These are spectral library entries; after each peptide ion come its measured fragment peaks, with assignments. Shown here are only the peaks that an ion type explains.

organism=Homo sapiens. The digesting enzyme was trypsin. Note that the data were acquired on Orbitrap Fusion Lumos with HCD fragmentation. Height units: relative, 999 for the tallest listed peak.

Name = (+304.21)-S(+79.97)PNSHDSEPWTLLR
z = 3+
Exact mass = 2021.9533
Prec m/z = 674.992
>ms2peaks
(110.071,250) [Imm-H]
(175.118,151) [y1+]
(197.103,34) [internal-SH-CO]
(225.097,35) [internal-SH]
(253.093,67) [internal-HD]
(271.176,27) [y2-NH3+]
(288.202,42) [y2+]
(305.213,35) [tag ion]
(340.125,49) [internal-SHD]
(393.236,50) [y6++]
(401.287,35) [y3+]
(405.215,62) [b5-H3PO4++]
(445.198,27) [b5-H2O++]
(462.728,249) [b6-H3PO4++]
(472.212,27) [b1+]
(502.334,93) [y4+]
(502.709,24) [b6-H2O++]
(503.203,32) [b6-NH3++]
(506.244,104) [b7-H3PO4++]
(511.716,141) [b6++]
(546.227,55) [b7-H2O++]
(551.220,31) [internal-PNSHD]
(555.232,62) [b7++]
(570.765,141) [b8-H3PO4++]
(585.331,110) [b3-H3PO4+]
(610.748,57) [b8-H2O++]
(618.310,52) [y10-H2O++]
(619.753,64) [b8++]
(627.316,163) [y10++]
(642.332,475) [precursor-H3PO4+++]
(661.827,27) [y11-H2O++]
(668.987,69) [precursor-H2O+++]
(670.832,57) [y11++]
(672.363,152) [b4-H3PO4+]
(683.307,52) [b3+]
(688.413,82) [y5+]
(727.854,29) [y12++]
(752.328,107) [b4-H2O+]
(767.374,48) [y13-H2O++]
(768.440,30) [y6-NH3+]
(776.379,173) [y13++]
(785.465,999) [y6+]
(802.837,55) [b11-H2O++]
(896.496,35) [y7-H2O+]
(914.507,137) [y7+]
(983.529,55) [y8-H2O+]
(1001.538,591) [y8+]
(1098.554,77) [y9-H2O+]
(1116.565,771) [y9+]
(1253.623,122) [y10+]
(1340.656,61) [y11+]
(1454.694,28) [y12+]
Confidence in the match: 99%

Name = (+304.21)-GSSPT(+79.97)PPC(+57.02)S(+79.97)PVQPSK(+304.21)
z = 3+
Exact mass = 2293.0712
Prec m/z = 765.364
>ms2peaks
(169.133,51) [internal-PV-CO]
(197.128,36) [internal-PV]
(269.679,39) [y2++]
(305.214,28) [tag ion]
(318.205,57) [y3++]
(325.186,59) [internal-PVQ]
(362.235,25) [b1+]
(373.229,105) [y4-H2O++]
(449.267,64) [b2+]
(451.319,158) [y1+]
(480.295,15) [y6++]
(508.304,34) [a3+]
(518.288,45) [b3-H2O+]
(522.141,16) [internal-PPC(+57.02)S(+79.97)]
(536.299,248) [b3+]
(538.351,147) [y2+]
(617.393,22) [y3-H2O+]
(633.351,17) [b4+]
(635.403,999) [y3+]
(691.873,53) [y10-H3PO4++]
(716.387,657) [b5-H3PO4+]
(718.260,36) [internal-PPC(+57.02)S(+79.97)PV]
(740.861,61) [y10++]
(745.451,65) [y4-H2O+]
(746.436,137) [y4-NH3+]
(763.461,98) [y4+]
(813.440,54) [b6-H3PO4+]
(814.364,43) [b5+]
(862.529,23) [y5+]
(959.581,62) [y6+]
(1028.603,41) [y7-H3PO4+]
(1070.522,20) [b8-H3PO4+]
(1237.521,41) [b9-H3PO4+]
Confidence in the match: 99%

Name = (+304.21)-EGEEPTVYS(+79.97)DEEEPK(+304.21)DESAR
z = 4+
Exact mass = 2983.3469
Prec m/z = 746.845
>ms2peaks
(136.076,190) [Imm-Y]
(171.113,67) [internal-PT-CO]
(175.119,50) [y1+]
(181.097,145) [internal-PT-H2O]
(187.071,18) [internal-GE]
(199.107,70) [internal-PT]
(246.156,22) [y2+]
(305.214,32) [tag ion]
(333.188,89) [y3+]
(434.257,92) [b1+]
(462.231,142) [y4+]
(491.279,74) [b2+]
(553.810,392) [y7++]
(577.258,30) [y5+]
(592.327,41) [a3+]
(609.325,21) [y8-H2O++]
(618.332,130) [y8++]
(620.322,358) [b3+]
(645.390,27) [internal-PK(+304.21)D]
(673.847,21) [y9-H2O++]
(682.852,133) [y9++]
(721.369,127) [a4+]
(731.353,34) [b4-H2O+]
(738.368,63) [y10-H2O++]
(749.363,999) [b4+]
(774.432,26) [internal-EPK(+304.21)D]
(804.887,128) [y11++]
(839.397,307) [y12-H3PO4++]
(888.386,80) [y12++]
(919.469,27) [a6+]
(920.929,999) [y13-H3PO4++]
(929.453,286) [b6-H2O+]
(947.464,228) [b6+]
(969.916,18) [y13++]
(970.463,198) [y14-H3PO4++]
(1018.537,36) [a7+]
(1019.451,23) [y14++]
(1020.987,111) [y15-H3PO4++]
(1028.521,69) [b7-H2O+]
(1046.532,158) [b7+]
(1069.505,91) [y16-H3PO4++]
(1106.612,51) [y7+]
Confidence in the match: 99%

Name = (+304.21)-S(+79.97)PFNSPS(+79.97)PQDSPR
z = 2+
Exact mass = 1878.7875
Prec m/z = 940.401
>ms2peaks
(175.118,174) [y1+]
(255.144,110) [y2-NH3+]
(272.171,372) [y2+]
(305.213,135) [tag ion]
(341.192,71) [y3-H2O+]
(359.203,925) [y3+]
(472.212,57) [b1+]
(474.229,93) [y4+]
(618.356,79) [b3-H3PO4+]
(681.330,67) [y6-H2O+]
(699.340,999) [y6+]
(732.399,159) [b4-H3PO4+]
(768.359,57) [y7-H3PO4+]
(819.431,264) [b5-H3PO4+]
(830.376,72) [b4+]
(865.414,395) [y8-H3PO4+]
(866.417,416) [y8-H3PO4+ isotope]
(891.410,97) [precursor-H3PO4++]
(899.396,71) [b5-H2O+]
(952.446,114) [y9-H3PO4+]
(963.390,56) [y8+]
(1066.488,111) [y10-H3PO4+]
(1067.490,129) [y10-H3PO4+ isotope]
(1083.480,52) [b7-H3PO4+]
(1310.610,265) [y12-H3PO4+]
(1408.589,58) [y12+]
Confidence in the match: 99%

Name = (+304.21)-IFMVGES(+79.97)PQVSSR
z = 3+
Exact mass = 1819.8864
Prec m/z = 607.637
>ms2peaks
(120.080,106) [Imm-F]
(175.118,63) [y1+]
(262.150,68) [y2+]
(305.213,446) [tag ion]
(328.670,46) [y6-NH3++]
(337.184,192) [y6++]
(349.182,310) [y3+]
(371.695,357) [y7-H3PO4++]
(390.303,62) [a1+]
(418.298,367) [b1+]
(448.250,233) [y4+]
(537.371,55) [a2+]
(559.282,61) [y5-NH3+]
(565.366,999) [b2+]
(574.977,44) [precursor-H3PO4+++]
(576.309,139) [y5+]
(668.412,127) [a3+]
(673.361,378) [y6+]
(696.406,998) [b3+]
(742.382,133) [y7-H3PO4+]
(767.481,59) [a4+]
(795.474,229) [b4+]
(852.495,153) [b5+]
(871.424,148) [y8-H3PO4+]
(928.446,869) [y9-H3PO4+]
(1026.422,90) [y9+]
(1027.514,187) [y10-H3PO4+]
(1050.561,79) [b7-H3PO4+]
Confidence in the match: 99%